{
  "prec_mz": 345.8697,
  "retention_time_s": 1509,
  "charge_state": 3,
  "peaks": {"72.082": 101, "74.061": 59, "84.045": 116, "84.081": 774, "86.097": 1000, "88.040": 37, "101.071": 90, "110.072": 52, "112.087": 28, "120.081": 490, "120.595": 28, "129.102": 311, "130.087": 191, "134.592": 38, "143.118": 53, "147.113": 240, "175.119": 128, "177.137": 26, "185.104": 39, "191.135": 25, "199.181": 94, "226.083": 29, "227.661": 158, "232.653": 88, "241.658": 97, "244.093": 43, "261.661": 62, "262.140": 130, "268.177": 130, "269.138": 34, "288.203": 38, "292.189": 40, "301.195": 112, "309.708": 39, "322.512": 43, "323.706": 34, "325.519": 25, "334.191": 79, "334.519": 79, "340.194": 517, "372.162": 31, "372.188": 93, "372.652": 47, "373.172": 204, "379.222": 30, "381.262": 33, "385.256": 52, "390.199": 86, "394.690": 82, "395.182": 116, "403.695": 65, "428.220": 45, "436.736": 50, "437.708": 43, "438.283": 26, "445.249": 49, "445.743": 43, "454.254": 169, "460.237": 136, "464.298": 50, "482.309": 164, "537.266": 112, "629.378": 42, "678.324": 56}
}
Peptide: KRLTFQDK
Estimated confidence: firm, 99%
Modified residues: none; Elemental formula: C46H78N14O13; Monoisotopic mass: 1034.5873 Da; Precursor mass error: -0.0 ppm; Explained intensity: 73%; Bonds covered: 5 of 7; Stretches of unproven order: R2-T4
Labelled peaks:
86.097 L/I immonium
84.081 K-NH3 immonium
340.194 prec-NH3+++
120.081 F immonium
129.102 y1-H2O+
147.113 y1+
373.172 y3-NH3+
130.087 y1-NH3+
454.254 y7++
482.309 b4-NH3+
268.177 b2-NH3+
262.140 y2+
84.045 Q-NH3 immonium
537.266 y4+
241.658 b4-NH3++
372.188 y3-H2O+
101.071 Q immonium
390.199 y3+
74.061 y1++
436.736 b7-NH3++
445.249 b7++
244.093 internal QD
445.743 y7-NH3++
629.378 b5-NH3+
134.592 b2-NH3++
88.040 D immonium
323.706 b5++
269.138 y4++
381.262 b3-NH3+
379.222 b6-NH3++
112.087 R-NH3 immonium
191.135 b3-NH3++

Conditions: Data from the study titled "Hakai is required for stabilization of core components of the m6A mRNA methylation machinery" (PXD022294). Sample organism: Drosophila melanogaster. The proteins were cleaved with trypsin. Peptides were fragmented with HCD and the spectra were recorded on Q Exactive Plus.